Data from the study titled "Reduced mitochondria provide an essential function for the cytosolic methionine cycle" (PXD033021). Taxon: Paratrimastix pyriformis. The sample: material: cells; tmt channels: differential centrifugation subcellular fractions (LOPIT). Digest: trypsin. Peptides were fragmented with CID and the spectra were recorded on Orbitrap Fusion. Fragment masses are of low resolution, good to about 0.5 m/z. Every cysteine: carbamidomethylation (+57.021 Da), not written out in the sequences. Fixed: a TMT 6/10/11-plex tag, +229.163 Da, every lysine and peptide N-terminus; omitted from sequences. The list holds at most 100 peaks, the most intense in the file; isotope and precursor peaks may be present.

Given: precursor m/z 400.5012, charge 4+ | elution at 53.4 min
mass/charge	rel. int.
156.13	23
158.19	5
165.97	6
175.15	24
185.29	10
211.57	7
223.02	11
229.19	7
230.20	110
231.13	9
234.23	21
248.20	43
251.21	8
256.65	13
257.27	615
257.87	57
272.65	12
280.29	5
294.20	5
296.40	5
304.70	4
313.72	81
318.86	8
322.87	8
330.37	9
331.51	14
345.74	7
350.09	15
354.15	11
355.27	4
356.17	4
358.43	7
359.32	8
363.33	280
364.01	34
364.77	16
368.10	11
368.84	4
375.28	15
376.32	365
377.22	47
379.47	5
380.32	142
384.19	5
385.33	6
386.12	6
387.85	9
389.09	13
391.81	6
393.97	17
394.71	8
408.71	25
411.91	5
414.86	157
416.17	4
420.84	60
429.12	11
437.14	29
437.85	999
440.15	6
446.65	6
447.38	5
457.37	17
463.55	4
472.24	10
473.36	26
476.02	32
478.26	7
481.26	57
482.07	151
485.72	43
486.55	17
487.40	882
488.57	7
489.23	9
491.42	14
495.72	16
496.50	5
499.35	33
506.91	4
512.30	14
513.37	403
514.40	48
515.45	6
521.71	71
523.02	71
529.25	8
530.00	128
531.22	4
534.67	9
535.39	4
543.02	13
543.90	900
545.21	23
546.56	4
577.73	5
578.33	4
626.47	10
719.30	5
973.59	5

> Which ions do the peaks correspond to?
376.32 y1 | 513.37 y2 | 257.27 y2++ | 363.33 y4++ | 420.84 y5++ | 380.32 b3++ | 437.85 b4++ | 487.40 b5++ | 543.90 b6++ | 377.22 y1 isotope | 514.40 y2 isotope

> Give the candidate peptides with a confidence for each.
{"KGDDVIHK": "99%"}

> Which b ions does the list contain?
b3, b4, b5 and b6.